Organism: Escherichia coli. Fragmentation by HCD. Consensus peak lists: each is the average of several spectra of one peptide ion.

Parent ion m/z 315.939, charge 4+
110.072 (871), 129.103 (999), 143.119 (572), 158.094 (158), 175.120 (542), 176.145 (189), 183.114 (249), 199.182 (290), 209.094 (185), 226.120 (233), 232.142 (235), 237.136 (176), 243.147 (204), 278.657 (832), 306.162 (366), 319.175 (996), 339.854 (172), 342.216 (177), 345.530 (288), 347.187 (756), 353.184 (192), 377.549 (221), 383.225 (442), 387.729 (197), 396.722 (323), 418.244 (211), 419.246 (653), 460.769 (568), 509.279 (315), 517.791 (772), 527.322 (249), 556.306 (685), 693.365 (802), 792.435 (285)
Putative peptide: LLNKVHHLMR
Est. probability: 99%
Alternatives: none
Modified residues: none; Source protein: Arabinose 5-phosphate isomerase GutQ (gutQ, P17115); Protein's organism: Escherichia coli
What each peak is:
110.072 871 H immonium
129.103 999 ?
143.119 572 ?
158.094 158 y1-NH3
175.120 542 y1
176.145 189 ?
183.114 249 ?
199.182 290 a2
209.094 185 ?
226.120 233 ?
232.142 235 ?
237.136 176 internal VH
243.147 204 internal NK
278.657 832 y4²⁺
306.162 366 y2
319.175 996 ?
339.854 172 ?
342.216 177 internal NKV
345.530 288 y8³⁺
347.187 756 y5²⁺
353.184 192 ?
377.549 221 ?
383.225 442 y9³⁺
387.729 197 ?
396.722 323 y6²⁺
418.244 211 ?
419.246 653 y3
460.769 568 y7²⁺
509.279 315 y8-NH3²⁺
517.791 772 y8²⁺
527.322 249 ?
556.306 685 y4
693.365 802 y5
792.435 285 y6